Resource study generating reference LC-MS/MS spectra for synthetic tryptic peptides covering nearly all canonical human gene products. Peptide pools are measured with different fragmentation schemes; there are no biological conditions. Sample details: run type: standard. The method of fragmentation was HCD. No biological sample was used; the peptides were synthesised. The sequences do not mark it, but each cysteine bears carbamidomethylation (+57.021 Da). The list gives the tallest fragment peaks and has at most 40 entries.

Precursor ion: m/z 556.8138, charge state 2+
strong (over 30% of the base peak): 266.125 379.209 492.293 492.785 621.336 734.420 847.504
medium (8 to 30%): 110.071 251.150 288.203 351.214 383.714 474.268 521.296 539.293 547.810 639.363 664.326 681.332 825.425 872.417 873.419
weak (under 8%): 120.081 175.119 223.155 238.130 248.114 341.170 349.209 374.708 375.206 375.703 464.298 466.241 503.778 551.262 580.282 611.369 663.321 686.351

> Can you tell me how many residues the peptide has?
It contains 10 residues.

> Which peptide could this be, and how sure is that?
AGHLLFGELR (0.99)

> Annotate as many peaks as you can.
110.071 [imm. H]; 120.081 [imm. F]; 175.119 [y1]; 223.155 [int HL-CO]; 238.130 [a3]; 248.114 [b3-H2O]; 251.150 [int HL]; 266.125 [b3]; 288.203 [y2]; 351.214 [a4]; 379.209 [b4]; 464.298 [a5]; 474.268 [y4]; 492.293 [b5]; 492.785 [y8 2+]; 521.296 [y9 2+]; 547.810 [prec-H2O 2+]; 611.369 [a6]; 621.336 [y5]; 639.363 [b6]; 734.420 [y6]; 825.425 [b8]; 847.504 [y7]